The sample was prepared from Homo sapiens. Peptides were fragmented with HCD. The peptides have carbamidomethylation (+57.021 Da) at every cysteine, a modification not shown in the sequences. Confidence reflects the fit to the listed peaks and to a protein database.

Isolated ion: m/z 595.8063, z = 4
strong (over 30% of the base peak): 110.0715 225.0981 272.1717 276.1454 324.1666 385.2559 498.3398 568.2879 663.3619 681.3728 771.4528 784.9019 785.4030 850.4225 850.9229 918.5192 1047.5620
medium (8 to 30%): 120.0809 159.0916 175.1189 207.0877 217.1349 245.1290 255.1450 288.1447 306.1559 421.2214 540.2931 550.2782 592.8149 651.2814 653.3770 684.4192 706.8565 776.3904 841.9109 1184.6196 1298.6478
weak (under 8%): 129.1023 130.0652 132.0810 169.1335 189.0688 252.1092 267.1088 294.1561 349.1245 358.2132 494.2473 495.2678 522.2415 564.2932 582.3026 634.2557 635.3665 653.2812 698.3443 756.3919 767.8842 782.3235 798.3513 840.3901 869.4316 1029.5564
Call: HSVPFLMGVNNHEFSWLIPR
Conf.: high, 99%
Modified residues: none; Theoretical neutral mass: 2379.1946 Da; Precursor mass error: +0.6 ppm; Explained intensity: 88%; Protein: Carboxylesterase 3 (CES3, Q6UWW8); Protein's organism: Homo sapiens; Observed mass: 2379.196 Da
Fragment matches:
110.0715 → imm(H)
120.0809 → imm(F)
159.0916 → imm(W)
175.1189 → y1
189.0688 → internal MG
207.0877 → b2-H2O
217.1349 → internal PF-CO
225.0981 → b2
245.1290 → internal PF
252.1092 → internal NH
255.1450 → y2-NH3
267.1088 → internal HE
272.1717 → y2
306.1559 → b3-H2O
324.1666 → b3
358.2132 → internal PFL
385.2559 → y3
421.2214 → b4
498.3398 → y4
540.2931 → a5
550.2782 → b5-H2O
568.2879 → b5
592.8149 → y9^2
653.3770 → a6
663.3619 → b6-H2O
681.3728 → b6
684.4192 → y5
698.3443 → y11-NH3^2
706.8565 → y11^2
756.3919 → y12^2
771.4528 → y6
776.3904 → y13-NH3^2
784.9019 → y13^2
785.4030 → y13^2 iso1
840.3901 → b15-NH3^2
841.9109 → y14-NH3^2
850.4225 → y14^2
850.9229 → y14^2 iso1
869.4316 → b8
918.5192 → y7
1029.5564 → y8-H2O
1047.5620 → y8
1184.6196 → y9